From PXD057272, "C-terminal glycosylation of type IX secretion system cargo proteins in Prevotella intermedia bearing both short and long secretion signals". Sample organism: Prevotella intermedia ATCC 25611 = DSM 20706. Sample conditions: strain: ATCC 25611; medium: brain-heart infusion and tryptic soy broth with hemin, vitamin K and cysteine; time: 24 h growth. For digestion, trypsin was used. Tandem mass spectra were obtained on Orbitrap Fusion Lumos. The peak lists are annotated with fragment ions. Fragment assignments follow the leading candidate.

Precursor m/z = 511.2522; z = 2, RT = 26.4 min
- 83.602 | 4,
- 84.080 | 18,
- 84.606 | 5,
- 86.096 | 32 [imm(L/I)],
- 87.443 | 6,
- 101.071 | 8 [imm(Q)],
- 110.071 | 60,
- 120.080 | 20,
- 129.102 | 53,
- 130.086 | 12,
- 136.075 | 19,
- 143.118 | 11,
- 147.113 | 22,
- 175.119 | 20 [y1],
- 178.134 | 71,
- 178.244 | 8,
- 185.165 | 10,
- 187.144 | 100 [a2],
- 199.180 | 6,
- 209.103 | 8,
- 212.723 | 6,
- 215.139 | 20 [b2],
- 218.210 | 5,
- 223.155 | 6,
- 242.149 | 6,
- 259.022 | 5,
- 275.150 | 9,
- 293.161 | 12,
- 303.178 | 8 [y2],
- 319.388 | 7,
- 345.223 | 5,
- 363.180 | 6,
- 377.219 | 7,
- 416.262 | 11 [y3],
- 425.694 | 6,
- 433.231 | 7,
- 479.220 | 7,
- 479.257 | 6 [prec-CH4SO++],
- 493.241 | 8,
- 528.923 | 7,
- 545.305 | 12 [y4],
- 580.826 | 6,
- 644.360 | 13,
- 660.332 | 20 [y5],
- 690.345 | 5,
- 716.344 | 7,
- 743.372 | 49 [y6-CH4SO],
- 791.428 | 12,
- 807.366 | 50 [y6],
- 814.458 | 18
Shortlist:
#1 TIM[Oxidation]DELQR | firm
Mods: oxidation on M3
Calculated mass: 1020.4910 Da
Share of listed intensity explained: 40%
Order not fixed by the main ion series: T1-I2